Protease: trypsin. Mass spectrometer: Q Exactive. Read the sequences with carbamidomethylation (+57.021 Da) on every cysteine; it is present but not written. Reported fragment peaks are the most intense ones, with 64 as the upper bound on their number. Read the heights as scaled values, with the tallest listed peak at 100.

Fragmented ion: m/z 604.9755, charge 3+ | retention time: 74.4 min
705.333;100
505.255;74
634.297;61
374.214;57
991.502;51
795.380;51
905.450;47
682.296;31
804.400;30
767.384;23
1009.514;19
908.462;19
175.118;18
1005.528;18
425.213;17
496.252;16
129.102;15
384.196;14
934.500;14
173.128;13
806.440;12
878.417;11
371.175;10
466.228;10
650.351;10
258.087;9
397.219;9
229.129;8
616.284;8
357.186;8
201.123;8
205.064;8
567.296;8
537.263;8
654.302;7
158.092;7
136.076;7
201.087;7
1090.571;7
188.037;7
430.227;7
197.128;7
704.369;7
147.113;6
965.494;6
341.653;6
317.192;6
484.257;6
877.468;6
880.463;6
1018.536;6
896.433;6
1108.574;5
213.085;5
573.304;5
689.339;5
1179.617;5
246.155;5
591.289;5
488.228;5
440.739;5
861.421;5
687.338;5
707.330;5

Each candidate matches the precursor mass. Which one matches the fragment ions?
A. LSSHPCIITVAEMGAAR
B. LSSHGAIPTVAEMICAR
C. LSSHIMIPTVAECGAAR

A fits best. How many b and y ions match? 19 for A, 5 for B and 6 for C.

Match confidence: confident
Annotated peaks:
- 175.118: y1
- 246.155: y2
- 317.192: y3
- 374.214: y4
- 505.255: y5
- 634.297: y6
- 705.333: y7
- 804.400: y8
- 905.450: y9
- 1018.536: y10
- 201.123: b2
- 425.213: b4
- 682.296: b6
- 341.653: b6^2+
- 795.380: b7
- 908.462: b8
- 1009.514: b9
- 1108.574: b10
- 1179.617: b11
- 158.092: y1-17
- 229.129: y2-17
- 357.186: y4-17
- 488.228: y5-17
- 616.284: y6-18
- 991.502: b9-18
- 496.252: b9-18^2+
- 1090.571: b10-18
- 173.128: a2
- 397.219: a4
- 654.302: a6
- 767.384: a7
- 201.087: internal AE
- 371.175: internal PCI
- 484.257: internal PCII